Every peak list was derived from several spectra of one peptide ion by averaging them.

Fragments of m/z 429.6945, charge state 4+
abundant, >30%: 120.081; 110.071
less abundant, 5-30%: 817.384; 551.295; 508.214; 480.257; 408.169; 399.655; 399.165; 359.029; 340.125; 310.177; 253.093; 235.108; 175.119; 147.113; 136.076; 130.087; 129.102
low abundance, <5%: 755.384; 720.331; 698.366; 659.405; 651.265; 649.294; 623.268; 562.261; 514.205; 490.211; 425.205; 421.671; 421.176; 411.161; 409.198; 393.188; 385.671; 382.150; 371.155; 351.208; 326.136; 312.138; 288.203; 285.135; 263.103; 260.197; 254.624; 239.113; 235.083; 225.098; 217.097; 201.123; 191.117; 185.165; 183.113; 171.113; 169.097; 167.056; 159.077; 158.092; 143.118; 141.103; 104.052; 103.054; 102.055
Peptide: FDFHNHTPASHDYK - 0.99
Molecular formula: C78H102N22O23 | Calculated monoisotopic mass: 1714.7488 Da | Share of listed intensity explained: 68% | Bond coverage: 8 of 13 | Stretches of unproven order: F1-D2, F3-T7
Fragment annotation: 110.071 [imm. H] | 120.081 [imm. F] | 129.102 [y1-H2O] | 130.087 [y1-NH3] | 136.076 [imm. Y] | 141.103 [int(PA-CO)] | 147.113 [y1] | 159.077 [int(AS)] | 169.097 [int(PA)] | 225.098 [int(SH)] | 235.108 [a2] | 239.113 [int(HT)] | 253.093 [int(HD)] | 263.103 [b2] | 285.135 [int(FH)] | 310.177 [y2] | 340.125 [int(SHD)] | 393.188 [int(PASH)] | 408.169 [y3-NH3] | 409.198 [y7++] | 411.161 [int(ASHD)] | 425.205 [y3] | 490.211 [b8-NH3++] | 508.214 [int(PASHD)] | 514.205 [int(DFHN)] | 562.261 [y4] | 649.294 [y5] | 720.331 [y6] | 817.384 [y7]

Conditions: The sample was sourced from Escherichia coli. Fragmentation type: HCD.